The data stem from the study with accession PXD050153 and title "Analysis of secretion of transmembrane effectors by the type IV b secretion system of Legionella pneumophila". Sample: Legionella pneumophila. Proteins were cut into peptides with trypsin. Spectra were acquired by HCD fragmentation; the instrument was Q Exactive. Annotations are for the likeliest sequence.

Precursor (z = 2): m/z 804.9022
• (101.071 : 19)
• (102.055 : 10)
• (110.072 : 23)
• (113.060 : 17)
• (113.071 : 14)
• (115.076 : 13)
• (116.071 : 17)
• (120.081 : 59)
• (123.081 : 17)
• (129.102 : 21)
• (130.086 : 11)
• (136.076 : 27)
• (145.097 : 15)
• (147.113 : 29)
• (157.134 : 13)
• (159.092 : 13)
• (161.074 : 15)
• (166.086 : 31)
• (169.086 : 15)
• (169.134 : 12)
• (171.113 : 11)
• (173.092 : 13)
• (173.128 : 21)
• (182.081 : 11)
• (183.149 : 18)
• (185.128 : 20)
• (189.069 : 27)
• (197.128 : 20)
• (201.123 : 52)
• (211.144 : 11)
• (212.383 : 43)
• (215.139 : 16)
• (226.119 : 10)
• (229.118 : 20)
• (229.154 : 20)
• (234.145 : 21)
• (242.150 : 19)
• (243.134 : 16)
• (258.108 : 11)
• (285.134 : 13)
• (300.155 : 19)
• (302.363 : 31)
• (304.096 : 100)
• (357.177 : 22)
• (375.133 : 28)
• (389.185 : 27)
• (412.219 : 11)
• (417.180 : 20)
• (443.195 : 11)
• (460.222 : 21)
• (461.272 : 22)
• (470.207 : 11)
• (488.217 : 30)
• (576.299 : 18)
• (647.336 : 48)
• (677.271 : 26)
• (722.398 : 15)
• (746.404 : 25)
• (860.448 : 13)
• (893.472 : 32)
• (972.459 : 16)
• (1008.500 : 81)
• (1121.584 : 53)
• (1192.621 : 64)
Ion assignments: y1 = 147.113, y2 = 234.145, y4 = 461.272, y5 = 576.299, y6 = 647.336, y7 = 746.404, y8 = 893.472, y9 = 1008.500, y10 = 1121.584, y11 = 1192.621, b2 = 189.069, b3 = 304.096, b4 = 417.180, b5 = 488.217, y1-H2O = 129.102, y1-NH3 = 130.086, b5-H2O = 470.207, a2 = 161.074, a4 = 389.185, a5 = 460.222, internal-IA-CO = 157.134, internal-VA = 171.113, internal-LS-CO = 173.128, internal-IA = 185.128, internal-LS = 201.123, internal-DI = 229.118, internal-DIA = 300.155, F immonium = 120.081
Putative IDs:
  GMDIAIDFVADNLSK - almost certain
Mods: none
Chemical formula: C70H113N17O24S
Calculated mass: 1607.7865 Da
Precursor error: +2.1 ppm
Intensity explained: 58%
Bond coverage: 12 of 14
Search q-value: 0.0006
Protein match: Lipopolysaccharide assembly protein B (lapB, A0AAN5PF31)
Residues: 298-312
Order not fixed by the main ion series: G1-M2, N12-L13